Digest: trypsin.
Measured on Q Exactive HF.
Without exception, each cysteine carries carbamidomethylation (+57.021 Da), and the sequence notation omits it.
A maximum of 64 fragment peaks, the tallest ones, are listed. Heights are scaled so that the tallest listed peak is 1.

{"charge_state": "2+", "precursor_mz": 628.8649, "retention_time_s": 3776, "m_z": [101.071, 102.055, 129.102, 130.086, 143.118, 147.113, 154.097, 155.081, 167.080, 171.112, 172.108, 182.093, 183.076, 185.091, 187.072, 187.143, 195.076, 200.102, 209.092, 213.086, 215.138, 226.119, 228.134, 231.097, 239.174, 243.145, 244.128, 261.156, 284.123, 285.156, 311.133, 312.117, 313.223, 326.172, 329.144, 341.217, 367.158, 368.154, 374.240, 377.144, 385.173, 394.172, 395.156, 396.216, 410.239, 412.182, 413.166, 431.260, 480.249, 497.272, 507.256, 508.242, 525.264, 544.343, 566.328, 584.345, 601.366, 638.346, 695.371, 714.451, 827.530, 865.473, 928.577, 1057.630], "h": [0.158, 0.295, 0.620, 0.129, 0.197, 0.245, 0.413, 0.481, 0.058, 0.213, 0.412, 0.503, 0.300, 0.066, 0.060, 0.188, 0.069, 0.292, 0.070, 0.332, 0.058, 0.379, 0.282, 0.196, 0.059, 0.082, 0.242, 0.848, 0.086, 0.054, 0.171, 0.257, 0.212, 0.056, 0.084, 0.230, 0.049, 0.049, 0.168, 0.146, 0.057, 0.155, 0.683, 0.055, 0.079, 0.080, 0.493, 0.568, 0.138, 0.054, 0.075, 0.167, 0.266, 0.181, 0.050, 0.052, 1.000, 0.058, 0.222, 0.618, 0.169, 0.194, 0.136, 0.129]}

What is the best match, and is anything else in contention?
#1 QAETLIGLGLNK (high)

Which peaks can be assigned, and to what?
147.113 y1, 261.156 y2, 374.240 y3, 431.260 y4, 544.343 y5, 601.366 y6, 714.451 y7, 827.530 y8, 928.577 y9, 1057.630 y10, 200.102 b2, 329.144 b3, 129.102 y1-H2O, 130.086 y1-NH3, 243.145 y2-H2O, 244.128 y2-NH3, 584.345 y6-NH3, 182.093 b2-H2O, 183.076 b2-NH3, 311.133 b3-H2O, 312.117 b3-NH3, 412.182 b4-H2O, 413.166 b4-NH3, 525.264 b5-H2O, 638.346 b6-H2O, 695.371 b7-H2O, 865.473 b9-H2O, 101.071 a1, 172.108 a2, 143.118 internal-IG-CO, 171.112 internal-IG, 187.143 internal-TL-CO, 213.086 internal-ET-H2O, 215.138 internal-TL, 228.134 internal-LN, 231.097 internal-ET, 285.156 internal-GLN, 341.217 internal-IGLG, 102.055 immonium E

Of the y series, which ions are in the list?
y1, y2, y3, y4, y5, y6, y7, y8, y9 and y10.